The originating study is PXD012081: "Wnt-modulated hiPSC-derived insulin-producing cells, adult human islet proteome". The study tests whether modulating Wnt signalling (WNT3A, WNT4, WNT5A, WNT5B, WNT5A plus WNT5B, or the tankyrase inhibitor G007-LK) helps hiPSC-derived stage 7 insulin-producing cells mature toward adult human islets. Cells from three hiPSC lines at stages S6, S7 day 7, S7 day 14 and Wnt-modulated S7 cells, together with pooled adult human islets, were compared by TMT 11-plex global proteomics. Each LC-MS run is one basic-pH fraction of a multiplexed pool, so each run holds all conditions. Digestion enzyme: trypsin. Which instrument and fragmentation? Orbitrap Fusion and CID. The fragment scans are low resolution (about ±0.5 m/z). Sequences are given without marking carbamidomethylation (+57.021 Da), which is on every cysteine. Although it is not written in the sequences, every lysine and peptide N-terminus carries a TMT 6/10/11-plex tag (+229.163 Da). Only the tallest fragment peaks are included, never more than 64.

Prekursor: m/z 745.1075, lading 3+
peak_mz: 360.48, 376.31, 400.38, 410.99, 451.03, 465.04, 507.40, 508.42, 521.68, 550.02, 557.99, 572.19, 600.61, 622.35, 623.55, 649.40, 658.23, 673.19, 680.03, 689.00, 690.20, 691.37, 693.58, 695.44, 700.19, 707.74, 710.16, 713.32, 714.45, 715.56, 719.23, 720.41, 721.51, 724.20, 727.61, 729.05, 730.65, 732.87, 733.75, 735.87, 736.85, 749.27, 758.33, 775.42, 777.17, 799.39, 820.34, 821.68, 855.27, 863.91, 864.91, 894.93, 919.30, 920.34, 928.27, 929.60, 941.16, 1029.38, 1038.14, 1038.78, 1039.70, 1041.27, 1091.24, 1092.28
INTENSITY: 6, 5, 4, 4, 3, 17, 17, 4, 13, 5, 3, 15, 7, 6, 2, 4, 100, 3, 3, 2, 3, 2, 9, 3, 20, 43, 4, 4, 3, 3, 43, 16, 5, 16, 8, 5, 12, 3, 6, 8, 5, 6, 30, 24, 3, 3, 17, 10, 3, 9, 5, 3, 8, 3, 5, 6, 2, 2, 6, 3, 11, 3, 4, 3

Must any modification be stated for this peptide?
Nope.

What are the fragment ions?
376.31 y(1)+, 507.40 y(2)+, 622.35 y(3)+, 719.23 y(4)+, 820.34 y(5)+, 919.30 y(6)+, 799.39 b(3)+, 465.04 b(4)++, 521.68 b(5)++, 572.19 b(6)++, 707.74 b(9)++, 758.33 b(10)++, 863.91 b(12)++, 929.60 b(13)++, 658.23 b(8)++ or a(2)+, 508.42 y(2)+ iso1, 720.41 y(4)+ iso1, 920.34 y(6)+ iso1

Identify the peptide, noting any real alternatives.
KVIELTGDVTPDMK [99%]

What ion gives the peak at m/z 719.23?
The peak at m/z 719.23 is assigned to y(4)+, which represents the last 4 residues (PDMK), charge 1+.

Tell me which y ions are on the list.
y1, y2, y3, y4, y5 and y6.